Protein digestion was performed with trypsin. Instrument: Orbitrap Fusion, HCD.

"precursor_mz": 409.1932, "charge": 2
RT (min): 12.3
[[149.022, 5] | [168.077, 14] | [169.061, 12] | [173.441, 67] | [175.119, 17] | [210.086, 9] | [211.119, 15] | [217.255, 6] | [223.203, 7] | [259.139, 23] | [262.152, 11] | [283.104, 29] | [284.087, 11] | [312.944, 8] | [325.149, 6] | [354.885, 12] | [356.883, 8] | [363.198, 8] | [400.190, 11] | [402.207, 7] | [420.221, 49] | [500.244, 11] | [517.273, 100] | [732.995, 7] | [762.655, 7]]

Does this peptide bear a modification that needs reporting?
No reportable modification.

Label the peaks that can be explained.
b2-H2O+ 168.077, b2-NH3+ 169.061, y1+ 175.119, y5++ 259.139, y2+ 262.152, b3-H2O+ 283.104, b3-NH3+ 284.087, y3+ 363.198, parent-H2O++ 400.190, y4-H2O+ 402.207, y4+ 420.221, y5-NH3+ 500.244, y5+ 517.273

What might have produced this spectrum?
QGDPGTSR - confident, 99%

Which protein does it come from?
Protein translocase subunit SecA 2 (secA2, Q183M9), residues 535 to 542.

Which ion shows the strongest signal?
The signal at m/z 517.273 is annotated y5+: the last 5 residues (PGTSR), charge 1+.

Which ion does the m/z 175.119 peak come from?
The peak at m/z 175.119 is the ion y1+, which here means the last residue (R), charge 1+.

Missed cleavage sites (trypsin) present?
No missed cleavages.